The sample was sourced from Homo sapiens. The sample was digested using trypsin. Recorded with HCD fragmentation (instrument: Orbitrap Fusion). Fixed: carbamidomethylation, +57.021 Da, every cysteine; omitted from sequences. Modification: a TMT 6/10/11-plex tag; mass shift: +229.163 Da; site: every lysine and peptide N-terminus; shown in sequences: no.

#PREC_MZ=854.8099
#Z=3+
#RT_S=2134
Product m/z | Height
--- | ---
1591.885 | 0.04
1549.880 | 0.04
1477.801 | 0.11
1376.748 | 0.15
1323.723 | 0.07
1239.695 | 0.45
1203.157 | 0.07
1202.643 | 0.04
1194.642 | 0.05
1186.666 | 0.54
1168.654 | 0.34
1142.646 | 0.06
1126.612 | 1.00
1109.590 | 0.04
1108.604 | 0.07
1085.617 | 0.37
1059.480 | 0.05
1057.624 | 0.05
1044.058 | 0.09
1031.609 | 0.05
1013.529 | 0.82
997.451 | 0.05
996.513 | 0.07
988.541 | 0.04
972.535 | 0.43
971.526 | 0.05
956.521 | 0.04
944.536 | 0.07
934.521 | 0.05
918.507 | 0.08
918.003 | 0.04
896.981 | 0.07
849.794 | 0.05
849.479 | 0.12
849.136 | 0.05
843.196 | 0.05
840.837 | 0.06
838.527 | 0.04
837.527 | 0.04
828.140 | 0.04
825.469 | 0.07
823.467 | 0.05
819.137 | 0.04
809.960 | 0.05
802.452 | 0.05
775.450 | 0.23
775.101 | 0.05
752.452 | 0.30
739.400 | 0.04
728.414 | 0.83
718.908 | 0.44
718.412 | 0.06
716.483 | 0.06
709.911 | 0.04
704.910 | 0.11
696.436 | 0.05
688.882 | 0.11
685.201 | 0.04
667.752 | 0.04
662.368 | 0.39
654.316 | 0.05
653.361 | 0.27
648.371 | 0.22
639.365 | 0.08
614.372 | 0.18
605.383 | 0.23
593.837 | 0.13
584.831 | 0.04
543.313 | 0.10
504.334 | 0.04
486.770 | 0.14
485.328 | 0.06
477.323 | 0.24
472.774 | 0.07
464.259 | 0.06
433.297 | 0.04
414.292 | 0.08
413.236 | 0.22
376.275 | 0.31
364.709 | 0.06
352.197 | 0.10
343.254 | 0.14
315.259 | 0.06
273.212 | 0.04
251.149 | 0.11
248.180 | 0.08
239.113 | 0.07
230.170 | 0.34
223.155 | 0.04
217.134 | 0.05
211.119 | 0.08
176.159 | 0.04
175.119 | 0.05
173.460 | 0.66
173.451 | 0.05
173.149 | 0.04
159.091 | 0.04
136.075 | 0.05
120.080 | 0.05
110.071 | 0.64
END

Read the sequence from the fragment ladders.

The precursor ion (m/z 854.8099, charge 3+) has a neutral mass of 2561.408 Da.

y series, reading in from the C-terminus, initial value water plus a proton (19.018):
y1 376.275: +357.257 = K(+229.16)
y2 477.323: +101.048 = T
y3 605.383: +128.060 = Q
y4 752.452: +147.069 = F
y6 1013.529: +261.077 = a gap, perhaps C(+57.02) + T, or M(+15.99) + N
y7 1126.612: +113.083 = L/I
y8 1239.695: +113.083 = L/I
y9 1376.748: +137.053 = H
y10 1477.801: +101.053 = T
What is left from the last y ion to MH+: 1084.61 = a gap of unknown composition

The b series goes from the N-terminus, and its starting value is a proton (1.007):
b1 343.254: +342.247 = L/I with the terminal +229.16
b2 414.292: +71.038 = A
b3 485.328: +71.036 = A
b4 614.372: +129.044 = E
b5 728.414: +114.042 = N
b6 825.469: +97.055 = P
b7 972.535: +147.066 = F
b8 1085.617: +113.082 = L/I
b9 1186.666: +101.049 = T
b10 1323.723: +137.057 = H
b12 1549.880: +226.157 = perhaps L/I + L/I

What the steps support is LAAENPFLTHLL[gap 261.077]FQTK; they leave the rest open. Each L may be isoleucine.

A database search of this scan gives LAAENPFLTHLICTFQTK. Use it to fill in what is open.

261.077 Da is C[Carbamidomethyl]T, whose residues add up to 261.078.
Calculated mass 2561.408 Da; observed 2561.408 Da.

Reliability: 0.99
Fragment annotation: 110.071 is Imm-H; 120.080 is Imm-F; 211.119 is int TH-CO; 223.155 is int HL-CO; 230.170 is tag ion; 239.113 is int TH; 251.149 is int HL; 315.259 is a(1)+; 343.254 is b(1)+; 352.197 is int LTH; 376.275 is y(1)+; 414.292 is b(2)+; 477.323 is y(2)+; 485.328 is b(3)+; 605.383 is y(3)+; 614.372 is b(4)+; 653.361 is b(10)-H2O++; 662.368 is b(10)++; 688.882 is y(9)++; 718.908 is b(11)++; 728.414 is b(5)+; 739.400 is y(10)++; 752.452 is y(4)+; 775.450 is b(12)++; 825.469 is b(6)+; 849.136 is precursor-NH3+++; 849.479 is precursor-NH3+++ isotope; 896.981 is b(14)-H2O++; 918.003 is y(13)++; 918.507 is y(13)++ isotope; 944.536 is a(7)+; 972.535 is b(7)+; 1013.529 is y(6)+; 1057.624 is a(8)+; 1085.617 is b(8)+; 1108.604 is y(7)-H2O+; 1109.590 is y(7)-NH3+; 1126.612 is y(7)+; 1168.654 is b(9)-H2O+; 1186.666 is b(9)+; 1239.695 is y(8)+; 1323.723 is b(10)+; 1376.748 is y(9)+; 1477.801 is y(10)+; 1549.880 is b(12)+